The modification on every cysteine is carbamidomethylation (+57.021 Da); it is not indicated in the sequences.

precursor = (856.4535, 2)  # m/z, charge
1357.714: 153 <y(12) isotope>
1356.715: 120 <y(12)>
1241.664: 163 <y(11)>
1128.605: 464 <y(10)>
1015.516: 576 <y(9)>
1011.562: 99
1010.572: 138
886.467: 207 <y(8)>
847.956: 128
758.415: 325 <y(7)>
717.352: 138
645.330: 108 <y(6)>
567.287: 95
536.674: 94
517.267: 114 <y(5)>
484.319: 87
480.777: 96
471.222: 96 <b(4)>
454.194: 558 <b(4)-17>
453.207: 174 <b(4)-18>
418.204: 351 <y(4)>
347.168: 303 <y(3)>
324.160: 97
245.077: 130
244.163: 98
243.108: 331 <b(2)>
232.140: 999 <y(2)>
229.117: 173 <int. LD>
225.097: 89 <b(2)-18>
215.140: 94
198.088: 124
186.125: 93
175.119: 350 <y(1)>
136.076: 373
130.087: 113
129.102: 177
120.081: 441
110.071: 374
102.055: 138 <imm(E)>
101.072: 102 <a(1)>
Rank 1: QNLDLLEQLQVAN(deam)GR
Confidence: near certain, 99%
Chemical formula: C72H122N22O26 | Monoisotopic mass: 1710.8901 Da | Error: +1.4 ppm | Backbone bonds with an ion: 13 of 14 | Protein match: TBC1 domain family member 1 (TBC1D1, Q86TI0) | Residues: 1093-1107 | Order not shown by the fragments: Q1-N2

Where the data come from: This sample is of Homo sapiens origin. Sample conditions: material: kidney tissue; method: LC-MS/MS, Q Exactive HF. The proteins underwent trypsin digestion. Fragmentation technique: HCD.